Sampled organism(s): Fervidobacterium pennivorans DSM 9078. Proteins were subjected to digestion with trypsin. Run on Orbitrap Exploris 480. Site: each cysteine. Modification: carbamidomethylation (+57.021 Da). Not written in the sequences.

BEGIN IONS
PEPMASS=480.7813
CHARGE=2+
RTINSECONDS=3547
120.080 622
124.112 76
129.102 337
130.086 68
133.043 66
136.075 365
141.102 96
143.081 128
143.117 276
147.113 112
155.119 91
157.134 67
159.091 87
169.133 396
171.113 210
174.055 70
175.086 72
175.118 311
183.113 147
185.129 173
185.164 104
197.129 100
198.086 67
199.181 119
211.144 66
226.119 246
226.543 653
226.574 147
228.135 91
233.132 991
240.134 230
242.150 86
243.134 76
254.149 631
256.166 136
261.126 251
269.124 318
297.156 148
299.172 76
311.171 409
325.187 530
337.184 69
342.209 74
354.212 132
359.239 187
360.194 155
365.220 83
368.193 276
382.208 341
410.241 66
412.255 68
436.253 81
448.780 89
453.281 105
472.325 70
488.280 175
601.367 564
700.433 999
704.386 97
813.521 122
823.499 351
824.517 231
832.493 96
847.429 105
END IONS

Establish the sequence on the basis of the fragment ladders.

Taking the precursor at m/z 480.7813 with its charge of 2+, we get a neutral mass of 959.548 Da.

y fragments, read from the C-terminus, starting with one water and one proton (19.018):
y1 175.118: +156.100 = R
y3 359.239: +184.121 = a gap consistent with A + L/I
y4 488.280: +129.041 = E
y5 601.367: +113.087 = L/I
y6 700.433: +99.066 = V
y7 813.521: +113.088 = L/I
Remainder from the last y ion to MH+: 147.03 = M(+15.99)

In the b series, reading runs from the N-terminus and begins at a proton (1.007):
b2 261.126: +260.119 = a gap consistent with L/I + M(+15.99), or P + Y
b3 360.194: +99.068 = V

So far the sequence reads M(ox)LVLE{184.121}R, with masses in place of the unread parts. Any L could be I.

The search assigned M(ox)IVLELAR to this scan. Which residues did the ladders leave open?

Gap 184.121 -> LA (184.121)
Calculated mass 959.547 Da; observed 959.548 Da.

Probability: 99%
Fragment assignments:
m/z 175.118: y_1
m/z 197.129: b_2-CH4SO
m/z 233.132: a_2
m/z 261.126: b_2
m/z 342.209: y_3-NH3
m/z 359.239: y_3
m/z 360.194: b_3
m/z 448.780: parent-CH4SO^2
m/z 488.280: y_4
m/z 601.367: y_5
m/z 700.433: y_6
m/z 813.521: y_7